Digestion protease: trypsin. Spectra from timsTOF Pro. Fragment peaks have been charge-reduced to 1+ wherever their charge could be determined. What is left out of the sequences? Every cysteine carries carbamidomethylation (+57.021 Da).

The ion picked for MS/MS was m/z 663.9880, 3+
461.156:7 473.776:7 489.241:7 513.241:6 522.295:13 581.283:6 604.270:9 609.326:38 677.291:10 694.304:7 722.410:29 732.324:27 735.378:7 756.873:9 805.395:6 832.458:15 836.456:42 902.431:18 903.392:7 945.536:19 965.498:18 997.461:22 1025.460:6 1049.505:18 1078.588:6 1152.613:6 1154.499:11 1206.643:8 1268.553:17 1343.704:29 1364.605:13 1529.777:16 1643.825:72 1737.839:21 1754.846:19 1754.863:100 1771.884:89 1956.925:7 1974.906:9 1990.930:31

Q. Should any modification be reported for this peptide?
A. Yes, it has deamidation on N13.

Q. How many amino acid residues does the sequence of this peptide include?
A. A total of 16 residues.

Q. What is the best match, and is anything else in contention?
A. SMQNWHQLENLSN(deam)FIK
Estimated confidence: 95%

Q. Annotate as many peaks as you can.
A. 522.295 [y4], 609.326 [y5 +S], 722.410 [y6 +L], 836.456 [y7 +N], 965.498 [y8 +E], 1078.588 [y9 +L], 1206.643 [y10 +Q], 1343.704 [y11 +H], 1529.777 [y12 +W], 1643.825 [y13 +N], 1771.884 [y14 +Q], 1025.460 [b8], 513.241 [b8^2], 1154.499 [b9 +E], 1268.553 [b10 +N], 1754.846 [y14-NH3], 1364.605 [b11-NH3]

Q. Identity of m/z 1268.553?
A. m/z: 1268.553 | Ion: b10 | Description: the first 10 residues (SMQNWHQLEN), charge 1+

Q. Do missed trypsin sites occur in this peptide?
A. No missed sites.